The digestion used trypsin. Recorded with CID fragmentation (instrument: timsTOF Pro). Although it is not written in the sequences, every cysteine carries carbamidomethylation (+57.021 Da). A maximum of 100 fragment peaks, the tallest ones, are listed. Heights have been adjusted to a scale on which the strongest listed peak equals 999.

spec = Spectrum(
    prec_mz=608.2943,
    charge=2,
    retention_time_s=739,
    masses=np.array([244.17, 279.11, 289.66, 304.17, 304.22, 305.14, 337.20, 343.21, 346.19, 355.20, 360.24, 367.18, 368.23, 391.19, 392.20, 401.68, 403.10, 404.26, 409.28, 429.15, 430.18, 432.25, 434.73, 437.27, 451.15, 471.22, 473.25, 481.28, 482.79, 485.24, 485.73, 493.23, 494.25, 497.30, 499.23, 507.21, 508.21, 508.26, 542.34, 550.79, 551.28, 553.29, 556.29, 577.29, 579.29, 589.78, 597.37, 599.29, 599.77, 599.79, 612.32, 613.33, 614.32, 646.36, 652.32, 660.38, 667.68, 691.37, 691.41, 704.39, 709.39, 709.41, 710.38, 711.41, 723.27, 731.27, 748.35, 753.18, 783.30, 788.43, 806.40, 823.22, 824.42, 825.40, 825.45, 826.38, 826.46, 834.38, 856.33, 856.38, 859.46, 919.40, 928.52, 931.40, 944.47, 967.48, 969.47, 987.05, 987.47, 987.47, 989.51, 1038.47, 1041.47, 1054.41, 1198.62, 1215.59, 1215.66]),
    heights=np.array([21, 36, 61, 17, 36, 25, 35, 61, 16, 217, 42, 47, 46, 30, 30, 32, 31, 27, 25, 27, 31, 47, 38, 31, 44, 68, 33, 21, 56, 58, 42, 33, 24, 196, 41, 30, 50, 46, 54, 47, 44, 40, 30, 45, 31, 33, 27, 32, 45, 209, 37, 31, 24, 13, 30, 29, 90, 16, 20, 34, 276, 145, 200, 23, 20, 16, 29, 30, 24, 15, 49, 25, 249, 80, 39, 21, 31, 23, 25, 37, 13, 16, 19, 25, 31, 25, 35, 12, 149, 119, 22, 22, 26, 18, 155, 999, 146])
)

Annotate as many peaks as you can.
{"y3 +GKR": 360.24, "y4 +H": 497.30, "y5 +D": 612.32, "y6 +P": 709.39, "y6 2+": 355.20, "y8 +YD": 987.47, "b4": 507.21, "b7 +PDH": 856.33, "b9 +GK": 1041.47, "y3-NH3": 343.21, "y6-H2O": 691.37, "y7-H2O": 806.40, "y8-H2O": 969.47, "precursor-H2O 2+": 599.29, "precursor-NH3 2+": 599.77}

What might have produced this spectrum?
DLYDPDHGKR
Match confidence: almost certain, 99%
Close rivals: none close

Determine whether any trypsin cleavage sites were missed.
1 missed: after K9.